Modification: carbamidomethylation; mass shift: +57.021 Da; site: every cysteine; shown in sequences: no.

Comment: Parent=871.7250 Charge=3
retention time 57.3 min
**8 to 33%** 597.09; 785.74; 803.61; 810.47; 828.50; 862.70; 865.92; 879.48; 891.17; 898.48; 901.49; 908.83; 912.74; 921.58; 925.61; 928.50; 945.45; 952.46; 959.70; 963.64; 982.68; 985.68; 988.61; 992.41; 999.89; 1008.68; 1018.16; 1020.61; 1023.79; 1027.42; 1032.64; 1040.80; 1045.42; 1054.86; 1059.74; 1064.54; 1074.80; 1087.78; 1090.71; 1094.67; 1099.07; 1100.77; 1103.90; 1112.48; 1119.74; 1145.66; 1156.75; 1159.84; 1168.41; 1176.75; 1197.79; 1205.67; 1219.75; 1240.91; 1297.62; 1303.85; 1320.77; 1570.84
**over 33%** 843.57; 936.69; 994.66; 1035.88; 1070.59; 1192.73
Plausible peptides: {"M(ox)MECGSTMVSYQPLGDKVNFFR": "low, 40%", "MM(ox)ECGSTMVSYQPLGDKVNFFR": "very low, 30%", "MMECGSTM(ox)VSYQPLGDKVNFFR": "very low, 25%"}
Positional isomers that this scan does not fully resolve.
Source protein: Glutamate decarboxylase 2 (GAD2, A0A6J0UD59); Species: Pogona vitticeps
Peak annotations (best match): y6 810.47; precursor-18^3 865.92; y7 925.61; y8 982.68; y18^2 1023.79; y19^2 1103.90; b10-18 1112.48; y20^2 1168.41; y10 1192.73; y11 1320.77; y13 1570.84

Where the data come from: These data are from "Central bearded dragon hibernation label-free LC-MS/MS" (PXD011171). The sample was obtained from Pogona vitticeps. Proteins were subjected to digestion with trypsin. Spectra from Orbitrap Fusion Lumos. Fragment masses are of low resolution, good to about 0.5 m/z.